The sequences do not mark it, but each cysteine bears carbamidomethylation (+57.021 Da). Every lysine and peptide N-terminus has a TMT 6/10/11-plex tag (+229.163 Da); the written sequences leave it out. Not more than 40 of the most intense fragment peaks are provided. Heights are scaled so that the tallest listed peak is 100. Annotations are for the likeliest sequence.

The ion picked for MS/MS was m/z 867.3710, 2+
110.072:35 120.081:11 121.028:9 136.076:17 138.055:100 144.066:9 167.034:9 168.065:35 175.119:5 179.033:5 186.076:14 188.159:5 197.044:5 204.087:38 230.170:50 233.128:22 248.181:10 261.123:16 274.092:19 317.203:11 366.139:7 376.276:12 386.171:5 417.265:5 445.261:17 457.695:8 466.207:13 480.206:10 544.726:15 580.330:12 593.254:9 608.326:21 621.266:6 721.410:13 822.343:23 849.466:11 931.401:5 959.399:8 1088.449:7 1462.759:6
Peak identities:
- immonium H, 110.072
- immonium F, 120.081
- immonium Y, 136.076
- intact tag, 230.170
- y3, 386.171
- b6^2, 480.206
- b7^2, 544.726
- b8^2, 593.254
- b3, 621.266
- b5, 822.343
- a6, 931.401
- b6, 959.399
- b7, 1088.449
Leading candidate: CACSNHEPYFGY
Conf.: 0.99
Monoisotopic mass: 1732.7177 Da
Share of listed intensity explained: 31%
Bond coverage: 6 of 11
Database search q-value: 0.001
Neutral mass: 1732.727 Da
Peptide ends: one end was not made by the enzyme

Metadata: The sample material stems from Canis lupus familiaris. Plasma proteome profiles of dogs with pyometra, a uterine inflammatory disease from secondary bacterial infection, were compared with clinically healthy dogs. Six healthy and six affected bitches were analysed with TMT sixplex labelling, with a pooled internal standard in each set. Lithium-heparin plasma; BCA, reduction (DTT), alkylation (IAA), acetone precipitation, trypsin digestion; TMT sixplex labelling with pooled internal standard at 126; nanoLC C18 50 cm, 120 min gradient; Q Exactive Plus DDA Top8 positive mode, HCD. Experimental condition: material: blood plasma. Digested with trypsin. Instrument: Q Exactive Plus.